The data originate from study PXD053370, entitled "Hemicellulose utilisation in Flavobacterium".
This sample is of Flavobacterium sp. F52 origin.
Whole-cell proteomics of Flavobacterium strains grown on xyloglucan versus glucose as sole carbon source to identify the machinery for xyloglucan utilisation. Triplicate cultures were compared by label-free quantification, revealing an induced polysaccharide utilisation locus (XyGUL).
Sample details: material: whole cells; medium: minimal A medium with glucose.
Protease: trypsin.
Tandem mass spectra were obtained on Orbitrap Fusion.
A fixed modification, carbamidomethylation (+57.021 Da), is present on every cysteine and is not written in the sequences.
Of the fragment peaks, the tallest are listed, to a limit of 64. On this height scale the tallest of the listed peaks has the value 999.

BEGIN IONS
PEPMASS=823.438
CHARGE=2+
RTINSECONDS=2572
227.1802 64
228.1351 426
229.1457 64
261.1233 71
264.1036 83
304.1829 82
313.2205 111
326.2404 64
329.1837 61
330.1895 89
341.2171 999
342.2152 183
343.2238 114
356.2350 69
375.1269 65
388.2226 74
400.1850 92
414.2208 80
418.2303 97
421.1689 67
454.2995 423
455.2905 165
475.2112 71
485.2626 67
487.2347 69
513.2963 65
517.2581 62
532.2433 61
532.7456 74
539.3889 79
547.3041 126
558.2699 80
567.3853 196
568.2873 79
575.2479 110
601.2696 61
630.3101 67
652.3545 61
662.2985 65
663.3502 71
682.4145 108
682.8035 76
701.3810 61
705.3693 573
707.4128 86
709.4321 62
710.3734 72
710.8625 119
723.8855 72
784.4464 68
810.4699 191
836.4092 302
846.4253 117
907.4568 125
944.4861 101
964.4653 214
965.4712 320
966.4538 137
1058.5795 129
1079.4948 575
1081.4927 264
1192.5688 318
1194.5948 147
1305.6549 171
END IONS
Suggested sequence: NILILDGAMGTMLQR
Confidence: high
Modified residues: none; Chemical formula: C70H124N20O21S2; Calculated monoisotopic mass: 1644.8691 Da; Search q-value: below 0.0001; Neutral mass: 1644.861 Da; Stretches of unproven order: N1-I2, G10-T11, M12-R15
Peak labels:
228.1351 → b2
313.2205 → a3
341.2171 → b3
454.2995 → b4
539.3889 → a5
547.3041 → y4
567.3853 → b5
682.4145 → b6
705.3693 → y6
810.4699 → b8
836.4092 → y7
907.4568 → y8
964.4653 → y9
1079.4948 → y10
1192.5688 → y11
1305.6549 → y12